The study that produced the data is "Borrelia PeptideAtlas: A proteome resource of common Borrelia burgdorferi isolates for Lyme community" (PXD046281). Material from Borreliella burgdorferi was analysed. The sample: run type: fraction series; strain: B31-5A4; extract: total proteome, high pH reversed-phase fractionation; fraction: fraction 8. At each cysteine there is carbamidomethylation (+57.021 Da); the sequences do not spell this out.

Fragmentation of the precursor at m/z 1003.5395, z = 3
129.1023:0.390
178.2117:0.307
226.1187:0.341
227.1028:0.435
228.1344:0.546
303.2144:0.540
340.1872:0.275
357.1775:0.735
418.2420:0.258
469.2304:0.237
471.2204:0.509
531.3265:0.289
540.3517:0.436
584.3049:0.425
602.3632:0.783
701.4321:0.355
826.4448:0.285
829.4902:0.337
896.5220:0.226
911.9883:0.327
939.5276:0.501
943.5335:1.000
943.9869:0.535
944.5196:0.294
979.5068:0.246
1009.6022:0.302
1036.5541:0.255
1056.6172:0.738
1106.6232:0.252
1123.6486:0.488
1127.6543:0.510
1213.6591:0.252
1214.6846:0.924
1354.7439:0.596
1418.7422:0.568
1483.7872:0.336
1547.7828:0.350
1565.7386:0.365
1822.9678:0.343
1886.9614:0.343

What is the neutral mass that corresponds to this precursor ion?
3007.597 Da, calculated as (m/z − 1.00728) × 3.

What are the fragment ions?
303.2144 [y2 +RK] | 418.2420 [y3 +D] | 531.3265 [y4 +I] | 602.3632 [y5 +A] | 701.4321 [y6 +V] | 829.4902 [y7 +Q] | 943.5335 [y8 +N] | 1056.6172 [y9 +L] | 1127.6543 [y10 +A] | 1214.6846 [y11 +S] | 1418.7422 [y13 +GM(+15.99)] | 1547.7828 [y14 +E] | 1886.9614 [y17 +PEL] | 943.9869 [y17^2] | 979.5068 [y18^2 +A] | 1213.6591 [y22^2] | 129.1023 [y1-H2O] | 1354.7439 [y13-CH4SO] | 1483.7872 [y14-CH4SO] | 1822.9678 [y17-CH4SO] | 911.9883 [y17-CH4SO^2] | 227.1028 [int(PE)] | 228.1344 [int(NI)] | 340.1872 [int(PEL)] | 357.1775 [int(IEN)] | 469.2304 [int(PELE)]

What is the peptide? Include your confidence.
(+42.01)-AIENIKNIIAPELEGM(+15.99)SALNQVAIDRK [very high, 99%]

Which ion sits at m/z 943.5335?
Ion y8 is the peak at m/z 943.5335: the last 8 residues (NQVAIDRK), charge 1+.

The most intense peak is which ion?
That peak, m/z 943.5335, is y8: the last 8 residues (NQVAIDRK), charge 1+.